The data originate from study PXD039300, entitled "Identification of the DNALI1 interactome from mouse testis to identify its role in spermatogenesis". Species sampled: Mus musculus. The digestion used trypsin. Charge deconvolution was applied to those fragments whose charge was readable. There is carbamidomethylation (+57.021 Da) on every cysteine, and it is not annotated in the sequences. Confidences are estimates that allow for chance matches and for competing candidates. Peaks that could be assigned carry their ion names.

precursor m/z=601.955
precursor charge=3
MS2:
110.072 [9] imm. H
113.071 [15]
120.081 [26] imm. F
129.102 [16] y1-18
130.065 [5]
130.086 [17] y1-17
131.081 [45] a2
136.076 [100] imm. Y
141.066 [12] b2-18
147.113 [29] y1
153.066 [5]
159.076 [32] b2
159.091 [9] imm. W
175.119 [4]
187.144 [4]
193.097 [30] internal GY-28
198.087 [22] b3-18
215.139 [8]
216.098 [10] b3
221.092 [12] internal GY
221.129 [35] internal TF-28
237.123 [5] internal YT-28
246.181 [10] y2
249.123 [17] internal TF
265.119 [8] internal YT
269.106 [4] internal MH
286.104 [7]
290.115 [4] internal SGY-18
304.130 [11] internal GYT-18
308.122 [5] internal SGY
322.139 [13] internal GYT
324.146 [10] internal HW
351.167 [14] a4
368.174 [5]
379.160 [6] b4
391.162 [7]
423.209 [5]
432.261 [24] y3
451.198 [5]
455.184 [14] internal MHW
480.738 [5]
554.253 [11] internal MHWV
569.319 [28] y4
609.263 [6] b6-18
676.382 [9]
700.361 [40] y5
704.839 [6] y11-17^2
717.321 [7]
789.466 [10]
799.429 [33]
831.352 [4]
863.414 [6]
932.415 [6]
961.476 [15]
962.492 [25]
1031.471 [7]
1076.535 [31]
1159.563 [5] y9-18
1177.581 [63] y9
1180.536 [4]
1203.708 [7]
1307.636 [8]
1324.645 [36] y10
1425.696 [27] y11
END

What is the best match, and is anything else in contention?
ASGYTFNSYIMHWVK (very strong)

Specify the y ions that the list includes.
y1, y2, y3, y4, y5, y9, y10 and y11.

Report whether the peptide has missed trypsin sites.
Count: 0.

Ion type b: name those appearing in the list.
b2, b3 and b4.